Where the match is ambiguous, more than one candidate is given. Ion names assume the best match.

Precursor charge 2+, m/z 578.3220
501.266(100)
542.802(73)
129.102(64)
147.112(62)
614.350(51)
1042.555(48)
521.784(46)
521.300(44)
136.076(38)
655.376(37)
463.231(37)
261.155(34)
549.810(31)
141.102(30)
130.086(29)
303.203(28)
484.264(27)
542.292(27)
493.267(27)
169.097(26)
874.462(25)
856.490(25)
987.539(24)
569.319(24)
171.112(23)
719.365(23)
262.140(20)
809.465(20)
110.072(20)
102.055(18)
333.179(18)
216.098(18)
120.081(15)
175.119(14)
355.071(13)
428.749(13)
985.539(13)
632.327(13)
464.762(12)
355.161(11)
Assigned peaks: 501.266 [y5], 129.102 [y1-H2O], 147.112 [y1], 614.350 [y6], 1042.555 [y9], 521.784 [y9(2+)], 655.376 [b5], 141.102 [int(PA-CO)], 130.086 [y1-NH3], 484.264 [y8-H2O(2+)], 542.292 [b4], 493.267 [y8(2+)], 169.097 [int(PA)], 856.490 [y7], 569.319 [parent-H2O(2+)], 171.112 [b2], 262.140 [y2], 102.055 [imm(E)], 333.179 [y3], 428.749 [y7(2+)], 985.539 [y8], 355.161 [int(PAAD)]
Peptide call: IGEK[GG]LPAADK
Certainty: 99%
Modified residues: a diglycine remnant of ubiquitin on K4
Molecular formula: C50H86N14O17
Theoretical neutral mass: 1154.6295 Da
Error: -0.1 ppm
Explained intensity: 61%
Bonds covered: 8 of 9
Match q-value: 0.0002
Residues whose order the peaks leave open: P6-A7

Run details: The material is from Arabidopsis thaliana. Sample details: material: seedling; treatment: dexamethasone (DEX); dose: 10 uM; time: 6 h; medium: Murashige and Skoog medium; extract: ubiquitin remnant (K-ε-GG) peptide immunoprecipitation. Digest: trypsin. These are HCD spectra acquired on Q Exactive Plus.